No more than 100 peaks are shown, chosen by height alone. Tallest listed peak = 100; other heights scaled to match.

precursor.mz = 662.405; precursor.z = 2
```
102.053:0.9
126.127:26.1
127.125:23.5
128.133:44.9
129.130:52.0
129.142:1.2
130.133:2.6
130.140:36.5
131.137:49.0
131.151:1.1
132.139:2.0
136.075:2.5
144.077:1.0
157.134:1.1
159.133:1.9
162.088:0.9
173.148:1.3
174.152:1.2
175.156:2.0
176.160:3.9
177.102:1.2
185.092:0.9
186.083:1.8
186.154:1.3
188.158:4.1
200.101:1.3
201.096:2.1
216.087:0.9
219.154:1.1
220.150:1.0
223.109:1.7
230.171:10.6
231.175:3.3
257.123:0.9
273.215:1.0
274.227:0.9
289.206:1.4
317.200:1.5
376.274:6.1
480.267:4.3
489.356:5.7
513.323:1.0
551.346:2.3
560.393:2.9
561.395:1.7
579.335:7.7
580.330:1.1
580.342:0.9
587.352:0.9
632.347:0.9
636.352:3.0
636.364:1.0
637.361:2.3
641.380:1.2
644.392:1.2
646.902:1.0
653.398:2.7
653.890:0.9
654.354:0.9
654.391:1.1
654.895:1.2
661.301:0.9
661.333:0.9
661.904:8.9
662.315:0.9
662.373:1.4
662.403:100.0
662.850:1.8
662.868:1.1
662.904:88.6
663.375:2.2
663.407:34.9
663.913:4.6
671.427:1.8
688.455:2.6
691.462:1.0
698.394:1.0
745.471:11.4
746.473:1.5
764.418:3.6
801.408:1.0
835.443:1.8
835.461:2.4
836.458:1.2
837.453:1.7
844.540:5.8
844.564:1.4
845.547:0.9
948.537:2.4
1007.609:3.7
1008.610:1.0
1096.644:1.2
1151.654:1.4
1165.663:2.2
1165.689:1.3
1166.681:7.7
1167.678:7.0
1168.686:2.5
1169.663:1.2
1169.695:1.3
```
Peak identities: 376.27 = y1 +K[+229.1629], 489.36 = y2 +L, 560.39 = y3 +A, 688.46 = y4 +Q, 745.47 = y5 +G, 844.54 = y6 +V, 1007.61 = y7 +Y, 317.20 = b1 +[+229.1629]-S, 480.27 = b2 +Y, 579.34 = b3 +V, 636.35 = b4 +G, 764.42 = b5 +Q, 835.44 = b6 +A, 948.54 = b7 +L, 671.43 = y4-NH3, 289.21 = a1, 551.35 = a3, 653.40 = prec-H2O++, 653.89 = prec-NH3++, 662.40 = prec++, 200.10 = int QA, 257.12 = int GQA, 136.08 = Y immonium, 230.17 = cleaved tag, 126.13 = reporter, 127.13 = reporter, 128.13 = reporter, 129.13 = reporter, 129.14 = reporter, 130.13 = reporter, 130.14 = reporter, 131.14 = reporter, 131.15 = reporter, 132.14 = reporter M+1, 231.18 = cleaved tag M+1, 561.40 = y3 M+1, 580.34 = b3 M+1, 637.36 = b4 M+1, 654.39 = prec-NH3++ M+1, 654.90 = prec-NH3++ M+2, 662.90 = prec++ M+1, 663.41 = prec++ M+2, 663.91 = prec++ M+3, 746.47 = y5 M+1, 845.55 = y6 M+1, 1008.61 = y7 M+1
Best match: [+229.1629]-SYVGQALK[+229.1629] - 0.99
Mods: a TMT 6/10/11-plex tag on the N-terminus and a TMT 6/10/11-plex tag on K8 | Elemental formula: C55[13C]8H104N12[15N]2O16 | Theoretical neutral mass: 1322.7964 Da | Share of listed intensity explained: 86% | Cleavages seen: 7 of 7 | Source protein: Uncharacterized protein (HaLaN_00440, A0A699YDF7) | Order taken from the database: none

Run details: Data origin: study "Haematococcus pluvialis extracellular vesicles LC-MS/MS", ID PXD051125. The sample: organism: Haematococcus pluvialis; material: extracellular vesicles from culture medium; treatment: high light (350 µmol/m2/s) and sodium acetate (45 mM) stress; extract: exosome protein extraction kit, tryptic peptides; method: TMT labelling, HPLC fractionation, LC-MS/MS. Protein cleavage by trypsin.